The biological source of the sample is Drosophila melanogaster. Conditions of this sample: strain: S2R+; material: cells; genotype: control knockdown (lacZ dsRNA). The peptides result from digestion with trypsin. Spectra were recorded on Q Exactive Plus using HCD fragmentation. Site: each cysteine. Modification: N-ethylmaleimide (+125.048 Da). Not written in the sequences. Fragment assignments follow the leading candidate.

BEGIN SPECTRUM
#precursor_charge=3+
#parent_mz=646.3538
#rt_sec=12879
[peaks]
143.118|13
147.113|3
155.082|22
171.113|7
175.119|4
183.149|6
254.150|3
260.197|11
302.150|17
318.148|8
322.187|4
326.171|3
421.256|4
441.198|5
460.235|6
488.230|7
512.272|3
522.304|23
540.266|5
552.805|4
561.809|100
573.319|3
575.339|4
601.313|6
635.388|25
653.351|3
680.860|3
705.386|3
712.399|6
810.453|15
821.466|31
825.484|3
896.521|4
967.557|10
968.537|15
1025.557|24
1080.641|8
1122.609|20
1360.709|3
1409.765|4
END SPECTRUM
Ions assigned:
- 147.113: y1 +K
- 260.197: y2 +L
- 575.339: y5 +SLD
- 712.399: y6 +H
- 825.484: y7 +I
- 896.521: y8 +A
- 967.557: y9 +A
- 1080.641: y10 +I
- 1409.765: y13 +DDV
- 705.386: y13++
- 810.453: y15++ +PI
- 171.113: b2 +LG
- 318.148: b3 +M[Oxidation]
- 254.150: b3-CH4SO
- 143.118: a2
- 322.187: int AIH
- 326.171: int PID
- 441.198: int PIDD
- 540.266: int PIDDV
- 653.351: int PIDDVI
Possible peptides:
  LGM[Oxidation]PIDDVIAAIHSLDLK: 99%
Mods: oxidation on M3
Chemical formula: C86H145N21O27S
Calculated mass: 1936.0339 Da
Bonds covered: 11 of 17
Observed mass: 1936.040 Da
Residues the ladder does not order: L1-G2, P4-I5, D6-V8, S14-D16